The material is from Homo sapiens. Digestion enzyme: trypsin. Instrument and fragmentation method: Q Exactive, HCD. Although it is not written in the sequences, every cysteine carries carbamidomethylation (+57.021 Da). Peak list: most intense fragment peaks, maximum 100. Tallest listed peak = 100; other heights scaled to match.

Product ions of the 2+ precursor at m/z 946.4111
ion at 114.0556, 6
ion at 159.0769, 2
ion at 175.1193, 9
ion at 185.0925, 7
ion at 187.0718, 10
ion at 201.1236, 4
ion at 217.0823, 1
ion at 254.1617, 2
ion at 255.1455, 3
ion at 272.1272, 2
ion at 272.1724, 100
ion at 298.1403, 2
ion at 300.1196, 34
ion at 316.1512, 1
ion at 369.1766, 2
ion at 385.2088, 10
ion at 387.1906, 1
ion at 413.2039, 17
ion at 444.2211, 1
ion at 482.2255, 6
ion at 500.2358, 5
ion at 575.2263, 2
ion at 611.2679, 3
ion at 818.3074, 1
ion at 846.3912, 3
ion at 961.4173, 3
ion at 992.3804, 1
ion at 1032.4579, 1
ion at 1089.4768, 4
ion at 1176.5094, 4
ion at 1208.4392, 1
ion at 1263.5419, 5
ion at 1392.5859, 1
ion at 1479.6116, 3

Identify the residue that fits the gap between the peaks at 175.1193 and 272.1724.
A difference of 97.0531 is observed; it matches proline (P), residue mass 97.0528.

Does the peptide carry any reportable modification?
Yes, specifically acetylation on the N-terminus and a diglycine remnant of ubiquitin on K13.

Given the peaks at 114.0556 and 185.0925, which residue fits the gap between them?
The spacing comes out at 71.0369. That corresponds to alanine (A), residue mass 71.0371.

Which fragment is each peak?
b(1): 114.06
int(AD-CO): 159.08
y(1): 175.12
b(2): 185.09
int(AD): 187.07
int(IS): 201.12
int(SE): 217.08
y(2)-H2O: 254.16
y(2)-NH3: 255.15
a(3): 272.13
y(2): 272.17
int(DIS-H2O): 298.14
b(3): 300.12
int(DIS): 316.15
a(4): 385.21
int(ADIS): 387.19
b(4): 413.20
y(4): 444.22
b(5)-H2O: 482.23
b(5): 500.24
int(DCK[+114.0429]G): 575.23
b(6)-H2O: 611.27
y(6): 846.39
y(7): 961.42
y(8): 1032.46
y(9): 1089.48
y(10): 1176.51
y(11): 1263.54
y(12): 1392.59
y(13): 1479.61

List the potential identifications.
[+42.0106]-AADISESSGADCK[+114.0429]GDPR (99%)

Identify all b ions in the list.
b1, b2, b3, b4 and b5.

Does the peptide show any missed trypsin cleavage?
No.

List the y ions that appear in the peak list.
y1, y2, y4, y6, y7, y8, y9, y10, y11, y12 and y13.

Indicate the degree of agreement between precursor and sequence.
+3.3 ppm, based on a calculated m/z of 946.4080.